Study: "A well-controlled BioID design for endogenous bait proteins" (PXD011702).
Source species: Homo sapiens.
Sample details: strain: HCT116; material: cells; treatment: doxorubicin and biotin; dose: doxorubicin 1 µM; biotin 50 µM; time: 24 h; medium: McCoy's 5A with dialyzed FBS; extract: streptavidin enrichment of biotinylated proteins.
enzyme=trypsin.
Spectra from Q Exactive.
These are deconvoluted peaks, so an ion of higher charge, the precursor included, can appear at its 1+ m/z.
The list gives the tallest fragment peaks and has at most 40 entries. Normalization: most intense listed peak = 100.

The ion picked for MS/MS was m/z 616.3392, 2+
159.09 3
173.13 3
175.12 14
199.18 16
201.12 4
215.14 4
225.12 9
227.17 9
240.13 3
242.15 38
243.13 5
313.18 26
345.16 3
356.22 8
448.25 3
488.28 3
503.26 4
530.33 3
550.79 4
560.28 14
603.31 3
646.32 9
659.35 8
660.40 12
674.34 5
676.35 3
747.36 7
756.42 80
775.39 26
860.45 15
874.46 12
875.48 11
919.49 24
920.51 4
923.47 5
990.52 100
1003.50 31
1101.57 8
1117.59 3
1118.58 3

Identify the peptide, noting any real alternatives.
LQAYPEELIR
Confidence in the match: firm

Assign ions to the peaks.
175.12	y1
530.33	y4
756.42	y6
919.49	y7
990.52	y8
1118.58	y9
242.15	b2
313.18	b3
550.79	y9-H2O++
225.12	b2-NH3
199.18	internal LI-CO
215.14	internal EL-CO
227.17	internal LI
243.13	internal EL
356.22	internal ELI

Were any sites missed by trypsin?
No, none.

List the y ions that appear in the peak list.
y1, y4, y6, y7, y8 and y9.

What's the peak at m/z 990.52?
The signal at m/z 990.52 corresponds to y8, namely the last 8 residues (AYPEELIR), charge 1+.